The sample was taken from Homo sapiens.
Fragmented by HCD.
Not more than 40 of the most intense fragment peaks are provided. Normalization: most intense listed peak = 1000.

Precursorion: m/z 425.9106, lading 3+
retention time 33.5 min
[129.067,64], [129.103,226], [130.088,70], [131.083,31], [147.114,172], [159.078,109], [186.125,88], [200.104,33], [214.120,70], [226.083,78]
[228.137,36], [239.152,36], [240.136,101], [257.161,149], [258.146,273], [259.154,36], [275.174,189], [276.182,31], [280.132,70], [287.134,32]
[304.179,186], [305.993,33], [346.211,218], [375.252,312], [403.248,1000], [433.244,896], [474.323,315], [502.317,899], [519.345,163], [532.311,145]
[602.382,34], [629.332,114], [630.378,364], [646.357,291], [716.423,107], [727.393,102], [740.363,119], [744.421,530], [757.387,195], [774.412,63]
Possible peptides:
* RFVVQNVSAQK | 99%
Formula: C56H94N18O16
Precursor error: +0.4 ppm
Matched intensity: 91%
Protein: Heat shock protein 105 kDa (HSPH1, Q92598)
Residues: 461-471
Protein's organism: Homo sapiens
Precursor neutral mass: 1274.710 Da
Ion assignments: 129.103 (y1-H2O), 130.088 (y1-NH3), 131.083 (internal-SA-CO), 147.114 (y1), 159.078 (internal-SA), 186.125 (internal-NV-CO), 200.104 (internal-AQ), 214.120 (internal-NV), 228.137 (internal-VQ), 257.161 (y2-H2O), 258.146 (y2-NH3), 275.174 (y2), 276.182 (a2), 304.179 (b2), 346.211 (y3), 375.252 (a3), 403.248 (b3), 433.244 (y4), 474.323 (a4), 502.317 (b4), 532.311 (y5), 602.382 (a5), 629.332 (y6-NH3), 630.378 (b5), 646.357 (y6), 716.423 (a6), 727.393 (b6-NH3), 744.421 (b6), 757.387 (y7-NH3), 774.412 (y7)